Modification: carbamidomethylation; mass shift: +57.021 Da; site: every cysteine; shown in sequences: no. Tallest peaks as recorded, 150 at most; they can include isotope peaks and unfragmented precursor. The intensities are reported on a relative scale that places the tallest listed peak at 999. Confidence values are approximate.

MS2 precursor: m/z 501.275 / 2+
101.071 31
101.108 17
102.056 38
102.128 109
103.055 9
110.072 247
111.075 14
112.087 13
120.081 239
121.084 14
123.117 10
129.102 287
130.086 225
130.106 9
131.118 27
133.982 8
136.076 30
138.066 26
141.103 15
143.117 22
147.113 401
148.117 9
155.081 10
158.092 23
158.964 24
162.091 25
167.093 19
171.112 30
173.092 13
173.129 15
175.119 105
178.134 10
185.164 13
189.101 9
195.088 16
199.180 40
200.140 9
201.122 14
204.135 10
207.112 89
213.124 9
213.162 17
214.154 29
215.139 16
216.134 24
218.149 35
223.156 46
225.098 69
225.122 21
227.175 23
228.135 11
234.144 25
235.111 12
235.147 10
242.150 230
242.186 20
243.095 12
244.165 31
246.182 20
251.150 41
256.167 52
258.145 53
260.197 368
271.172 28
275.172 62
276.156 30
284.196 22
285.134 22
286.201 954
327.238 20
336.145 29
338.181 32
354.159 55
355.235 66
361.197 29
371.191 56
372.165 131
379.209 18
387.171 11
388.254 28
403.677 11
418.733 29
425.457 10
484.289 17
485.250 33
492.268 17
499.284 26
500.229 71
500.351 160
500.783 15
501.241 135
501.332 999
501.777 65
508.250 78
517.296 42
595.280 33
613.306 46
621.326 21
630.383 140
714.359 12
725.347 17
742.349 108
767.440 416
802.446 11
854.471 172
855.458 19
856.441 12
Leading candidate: FSHIQEIK
Reliability: 99%
Modifications: none; Theoretical neutral mass: 1000.5342 Da; Explained intensity: 50%; Bonds covered: 7 of 7; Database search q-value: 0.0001; From protein: Fatty acid-binding protein 10-A, liver basic (fabp10a, Q9I8L5); Location: 97-104; Organism: Danio rerio; Measured neutral mass: 1000.535 Da; Order not fixed by the main ion series: none
Interpreted peaks: 147.11 (y(1)+), 260.20 (y(2)+), 517.30 (y(4)+), 630.38 (y(5)+), 767.44 (y(6)+), 854.47 (y(7)+), 235.11 (b(2)+), 372.17 (b(3)+), 485.25 (b(4)+), 613.31 (b(5)+), 742.35 (b(6)+), 129.10 (y(1)-H2O+), 130.09 (y(1)-NH3+), 242.19 (y(2)-H2O+), 499.28 (y(4)-H2O+), 418.73 (y(7)-H2O++), 354.16 (b(3)-H2O+), 207.11 (a(2)+), 714.36 (a(6)+), 492.27 (precursor-H2O++), 214.15 (int IQ-CO), 223.16 (int HI-CO), 225.10 (int SH), 242.15 (int IQ), 251.15 (int HI), 338.18 (int SHI), 371.19 (int IQE), 379.21 (int HIQ), 508.25 (int HIQE), 101.07 (immonium Q), 101.11 (immonium K), 102.06 (immonium E), 110.07 (immonium H), 120.08 (immonium F), 111.08 (immonium H iso1), 121.08 (immonium F iso1), 130.11 (y(1)-H2O+ iso1), 148.12 (y(1)+ iso1)

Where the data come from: Material from Danio rerio was analysed. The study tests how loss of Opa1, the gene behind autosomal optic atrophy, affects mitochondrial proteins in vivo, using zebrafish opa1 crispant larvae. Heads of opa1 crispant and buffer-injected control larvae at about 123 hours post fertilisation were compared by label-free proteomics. Sample conditions: material: larval heads. The digestion used trypsin. Run on Q Exactive. Where isotope peaks gave a fragment's charge, it was converted to its singly charged m/z.